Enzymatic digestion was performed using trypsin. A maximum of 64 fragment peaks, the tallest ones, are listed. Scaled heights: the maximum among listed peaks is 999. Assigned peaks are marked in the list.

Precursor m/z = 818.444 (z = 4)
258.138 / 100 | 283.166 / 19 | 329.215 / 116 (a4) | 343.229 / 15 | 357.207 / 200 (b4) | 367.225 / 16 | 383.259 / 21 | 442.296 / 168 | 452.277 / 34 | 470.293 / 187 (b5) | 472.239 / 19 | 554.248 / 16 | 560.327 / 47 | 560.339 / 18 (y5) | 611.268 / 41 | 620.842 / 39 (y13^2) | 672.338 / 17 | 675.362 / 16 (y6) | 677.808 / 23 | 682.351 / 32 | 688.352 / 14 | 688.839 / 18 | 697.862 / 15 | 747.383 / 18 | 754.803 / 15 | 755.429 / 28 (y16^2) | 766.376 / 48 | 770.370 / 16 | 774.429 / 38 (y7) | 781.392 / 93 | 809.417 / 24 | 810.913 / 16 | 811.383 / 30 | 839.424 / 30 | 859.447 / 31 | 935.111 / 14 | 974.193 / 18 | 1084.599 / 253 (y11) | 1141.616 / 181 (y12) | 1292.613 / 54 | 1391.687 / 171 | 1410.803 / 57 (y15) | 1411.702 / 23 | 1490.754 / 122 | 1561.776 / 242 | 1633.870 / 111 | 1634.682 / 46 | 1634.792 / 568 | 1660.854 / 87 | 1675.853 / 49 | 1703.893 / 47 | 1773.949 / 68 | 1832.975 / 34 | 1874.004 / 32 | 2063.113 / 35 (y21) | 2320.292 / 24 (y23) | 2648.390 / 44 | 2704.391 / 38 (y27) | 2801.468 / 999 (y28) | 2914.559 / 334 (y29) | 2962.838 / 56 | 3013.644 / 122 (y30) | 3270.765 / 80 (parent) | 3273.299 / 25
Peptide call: SGIVLPGQAQEKPQQAEVVAVGPGGVVDGKEVK (90%)
Modified residues: none; Molecular formula: C143H240N40O47; Monoisotopic mass: 3269.7620 Da; Explained intensity: 50%; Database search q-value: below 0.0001; Order not shown by the fragments: S1-I3, G7-Q10, E11-K12, P13-E17, V19-A20, P23-V26, G29-K33